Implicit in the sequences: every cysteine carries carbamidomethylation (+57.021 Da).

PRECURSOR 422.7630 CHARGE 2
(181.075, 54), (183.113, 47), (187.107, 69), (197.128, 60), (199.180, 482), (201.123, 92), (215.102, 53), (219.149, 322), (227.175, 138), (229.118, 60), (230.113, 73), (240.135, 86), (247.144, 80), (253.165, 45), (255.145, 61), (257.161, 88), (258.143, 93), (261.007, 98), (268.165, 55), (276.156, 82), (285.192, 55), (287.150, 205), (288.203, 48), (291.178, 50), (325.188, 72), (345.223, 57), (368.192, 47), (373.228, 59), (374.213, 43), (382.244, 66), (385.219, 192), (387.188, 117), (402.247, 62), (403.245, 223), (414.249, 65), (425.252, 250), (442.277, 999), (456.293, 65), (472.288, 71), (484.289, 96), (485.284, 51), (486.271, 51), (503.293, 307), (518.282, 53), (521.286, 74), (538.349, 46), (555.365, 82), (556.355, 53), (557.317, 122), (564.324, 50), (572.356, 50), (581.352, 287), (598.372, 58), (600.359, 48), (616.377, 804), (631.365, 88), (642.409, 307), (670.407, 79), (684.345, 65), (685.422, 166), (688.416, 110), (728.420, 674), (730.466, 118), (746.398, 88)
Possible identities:
* GVRIMIR: very low
* RLVMGLR: very low
More than one sequence is compatible with the scan.
Peak identities (best match): 288.203 = y2, 414.249 = precursor-NH3++, 557.317 = b5, 642.409 = a6, 670.407 = b6, 688.416 = y5

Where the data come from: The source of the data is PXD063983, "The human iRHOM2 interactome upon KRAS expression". Origin (species): Homo sapiens. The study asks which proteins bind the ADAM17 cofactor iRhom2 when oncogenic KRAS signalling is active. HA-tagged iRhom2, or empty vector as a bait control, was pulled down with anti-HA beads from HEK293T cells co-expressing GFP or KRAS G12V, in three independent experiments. Digestion: trypsin. Note that the data were acquired on Q Exactive with HCD fragmentation.